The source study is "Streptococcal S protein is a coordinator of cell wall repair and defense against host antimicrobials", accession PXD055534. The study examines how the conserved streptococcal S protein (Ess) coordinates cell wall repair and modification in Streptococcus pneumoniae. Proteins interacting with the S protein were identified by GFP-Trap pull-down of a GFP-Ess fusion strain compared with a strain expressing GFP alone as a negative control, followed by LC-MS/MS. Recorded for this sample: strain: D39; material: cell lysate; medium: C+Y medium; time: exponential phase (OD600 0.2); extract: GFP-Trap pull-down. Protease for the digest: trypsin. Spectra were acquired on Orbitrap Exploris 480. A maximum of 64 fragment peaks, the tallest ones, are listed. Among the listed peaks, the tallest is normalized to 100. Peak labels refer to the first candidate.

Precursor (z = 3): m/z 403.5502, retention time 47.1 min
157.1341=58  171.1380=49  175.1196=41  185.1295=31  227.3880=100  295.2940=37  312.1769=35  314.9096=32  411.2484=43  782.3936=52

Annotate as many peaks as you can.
{"157.1341": "a2", "175.1196": "y1", "185.1295": "b2", "312.1769": "y2", "411.2484": "y3", "782.3936": "y6"}

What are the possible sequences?
- IAELENQVHR - 99%

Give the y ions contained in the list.
y1, y2, y3 and y6.

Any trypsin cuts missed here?
There are none.